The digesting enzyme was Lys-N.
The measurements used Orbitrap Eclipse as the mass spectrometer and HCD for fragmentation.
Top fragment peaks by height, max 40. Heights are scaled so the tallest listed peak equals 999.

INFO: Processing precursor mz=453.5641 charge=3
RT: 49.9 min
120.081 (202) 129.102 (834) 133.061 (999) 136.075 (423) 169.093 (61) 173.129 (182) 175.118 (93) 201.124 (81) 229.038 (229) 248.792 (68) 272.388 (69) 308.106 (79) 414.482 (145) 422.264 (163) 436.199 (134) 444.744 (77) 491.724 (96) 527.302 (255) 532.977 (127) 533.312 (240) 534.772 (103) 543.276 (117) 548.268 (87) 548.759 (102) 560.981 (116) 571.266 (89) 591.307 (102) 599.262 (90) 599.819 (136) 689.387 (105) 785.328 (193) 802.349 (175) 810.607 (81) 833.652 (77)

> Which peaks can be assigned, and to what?
120.081 F immonium | 133.061 y1 | 136.075 Y immonium | 436.199 b3 | 491.724 b8-H2O^2+ | 548.268 b9-H2O^2+ | 548.759 b9-NH3^2+ | 571.266 a4 | 599.262 b4 | 689.387 y6 | 785.328 b6

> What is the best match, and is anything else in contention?
1) KFC(+57.02)YADKSLLN - 0.99

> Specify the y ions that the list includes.
y1 and y6.

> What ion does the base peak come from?
Assignment for m/z 133.061: y1, i.e. the last residue (N), charge 1+.

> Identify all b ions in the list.
b3, b4 and b6.